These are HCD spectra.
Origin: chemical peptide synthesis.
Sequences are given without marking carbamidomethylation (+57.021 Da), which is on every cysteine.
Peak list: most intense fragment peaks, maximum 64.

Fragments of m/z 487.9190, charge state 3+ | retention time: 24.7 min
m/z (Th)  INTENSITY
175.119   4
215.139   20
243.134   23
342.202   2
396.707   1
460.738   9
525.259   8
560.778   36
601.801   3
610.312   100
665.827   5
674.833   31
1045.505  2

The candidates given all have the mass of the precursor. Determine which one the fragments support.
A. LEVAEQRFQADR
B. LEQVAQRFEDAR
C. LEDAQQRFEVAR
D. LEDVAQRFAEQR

(A)

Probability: 99%
Explained peaks: 175.119 -> y1, 396.707 -> y6++, 460.738 -> y7++, 525.259 -> y8++, 560.778 -> y9++, 610.312 -> y10++, 674.833 -> y11++, 243.134 -> b2, 342.202 -> b3, 601.801 -> y10-NH3++, 665.827 -> y11-H2O++, 215.139 -> a2